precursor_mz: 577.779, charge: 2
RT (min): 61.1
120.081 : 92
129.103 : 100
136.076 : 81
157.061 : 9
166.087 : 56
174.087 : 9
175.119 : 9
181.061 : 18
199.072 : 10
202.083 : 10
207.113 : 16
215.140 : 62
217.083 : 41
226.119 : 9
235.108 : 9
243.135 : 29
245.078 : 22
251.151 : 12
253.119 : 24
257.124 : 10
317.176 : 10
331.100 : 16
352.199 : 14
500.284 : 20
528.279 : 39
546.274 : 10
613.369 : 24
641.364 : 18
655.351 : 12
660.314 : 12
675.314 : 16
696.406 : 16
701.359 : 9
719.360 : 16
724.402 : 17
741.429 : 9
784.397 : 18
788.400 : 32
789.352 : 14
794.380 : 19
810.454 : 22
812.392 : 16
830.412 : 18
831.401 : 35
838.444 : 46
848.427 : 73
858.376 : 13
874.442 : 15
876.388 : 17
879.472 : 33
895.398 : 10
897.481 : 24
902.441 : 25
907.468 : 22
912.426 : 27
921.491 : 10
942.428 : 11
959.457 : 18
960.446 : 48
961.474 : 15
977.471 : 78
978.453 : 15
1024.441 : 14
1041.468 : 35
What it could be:
1. IEERIM[+15.9949]NSF 99%
Elemental formula: C49H79N13O17S | Theoretical neutral mass: 1153.5438 Da | Bond coverage: 7 of 8 | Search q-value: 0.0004 | From protein: Collagen alpha-3(VI) chain (COL6A3, P12111) | Protein positions: 1605-1613 | Precursor neutral mass: 1153.543 Da
Ion assignments: 120.081: F immonium; 166.087: y1; 215.140: a2; 235.108: y2-H2O; 243.135: b2; 253.119: y2; 500.284: a4; 528.279: b4; 546.274: int(ERIM[+15.9949]); 613.369: a5; 641.364: b5; 724.402: b6-CH4SO; 788.400: b6; 838.444: b7-CH4SO; 848.427: y7-CH4SO; 874.442: a7; 895.398: y7-NH3; 902.441: b7; 912.426: y7; 977.471: y8-CH4SO; 1024.441: y8-NH3; 1041.468: y8

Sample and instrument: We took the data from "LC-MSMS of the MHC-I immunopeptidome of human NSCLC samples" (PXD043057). Sample organism: Homo sapiens. Sample conditions: material: lung tumor tissue; clinical group: non-small cell lung carcinoma; extract: MHC class I immunoprecipitation (W6/32), eluted peptides. Take into account that no protease digestion was applied to these peptides. Measured on orbitrap.